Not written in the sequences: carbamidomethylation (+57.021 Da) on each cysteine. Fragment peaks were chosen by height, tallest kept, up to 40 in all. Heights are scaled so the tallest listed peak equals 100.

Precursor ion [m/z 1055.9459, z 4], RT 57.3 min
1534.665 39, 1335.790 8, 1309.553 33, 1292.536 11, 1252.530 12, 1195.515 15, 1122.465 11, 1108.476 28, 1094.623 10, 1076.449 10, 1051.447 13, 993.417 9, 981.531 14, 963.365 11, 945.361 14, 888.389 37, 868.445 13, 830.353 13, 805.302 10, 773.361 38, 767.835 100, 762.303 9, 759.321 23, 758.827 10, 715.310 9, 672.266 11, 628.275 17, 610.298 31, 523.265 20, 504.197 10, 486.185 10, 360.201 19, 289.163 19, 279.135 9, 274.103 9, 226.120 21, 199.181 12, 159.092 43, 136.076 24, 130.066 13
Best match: SADETWDSAIDTWSPSEWQMAYEPQGGSGYDYSYAGGR
Assignment confidence: 90%
Other possibilities: none close
Modified residues: none | Formula: C185H250N46O67S | Calculated mass: 4219.7290 Da | Explained intensity: 82% | Bonds covered: 17 of 37 | Protein: Heterogeneous nuclear ribonucleoprotein K (HNRNPK, P61978) | Position in protein: 340-377 | Order not fixed by the main ion series: S1-D3, E4-T5, W6-D7, S8-A9, I10-T12, W13-E23, P24-Q25, G36-R38
Fragment ions: y3 at 289.163; y4 at 360.201; y5 at 523.265; y6 at 610.298; y7 at 773.361; y8 at 888.389; y9 at 1051.447; y10 at 1108.476; y11 at 1195.515; y12 at 1252.530; y13 at 1309.553; y15 at 1534.665; y15^2 at 767.835; b3 at 274.103; b5 at 504.197; b7 at 805.302; b9 at 963.365; b12 at 1292.536; y15-H2O^2 at 758.827; y15-NH3^2 at 759.321; b5-H2O at 486.185; b6-H2O at 672.266; b9-H2O at 945.361; internal PQ at 226.120; internal PSEWQ at 628.275; immonium Y at 136.076; immonium W at 159.092

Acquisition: Sample: Homo sapiens. Ion dissociation was performed by HCD.